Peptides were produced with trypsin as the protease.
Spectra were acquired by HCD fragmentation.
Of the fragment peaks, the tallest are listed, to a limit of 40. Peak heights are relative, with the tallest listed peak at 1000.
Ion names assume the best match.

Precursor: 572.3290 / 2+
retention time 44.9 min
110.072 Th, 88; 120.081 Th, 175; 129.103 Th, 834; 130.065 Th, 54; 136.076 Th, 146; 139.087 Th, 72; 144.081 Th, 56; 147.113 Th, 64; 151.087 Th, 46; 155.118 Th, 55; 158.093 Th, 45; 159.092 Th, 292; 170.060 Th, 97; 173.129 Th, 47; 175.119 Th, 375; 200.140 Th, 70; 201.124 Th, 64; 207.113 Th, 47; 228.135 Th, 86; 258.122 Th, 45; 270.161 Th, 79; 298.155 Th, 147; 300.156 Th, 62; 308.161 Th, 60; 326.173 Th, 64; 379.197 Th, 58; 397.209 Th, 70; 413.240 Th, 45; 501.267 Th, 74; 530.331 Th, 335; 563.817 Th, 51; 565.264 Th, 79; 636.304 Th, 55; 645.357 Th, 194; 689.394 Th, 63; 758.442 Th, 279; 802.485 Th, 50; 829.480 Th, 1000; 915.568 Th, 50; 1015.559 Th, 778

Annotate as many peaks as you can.
| m/z | ion |
|---|---|
| 175.119 | y1 |
| 530.331 | y4 |
| 645.357 | y5 |
| 758.442 | y6 |
| 829.480 | y7 |
| 1015.559 | y8 |
| 158.093 | y1-NH3 |
| 298.155 | b2-NH3 |
| 563.817 | parent-NH3 2+ |
| 258.122 | WA internal |
| 300.156 | ALD internal |
| 413.240 | ALDI internal |
| 159.092 | Imm-W |

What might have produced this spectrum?
1. KWALDILER [99%]

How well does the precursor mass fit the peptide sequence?
Theoretical m/z = 572.3297, thus error = -1.2 ppm.

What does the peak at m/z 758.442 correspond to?
The ion observed at m/z 758.442 is y6. It represents the last 6 residues (LDILER), charge 1+.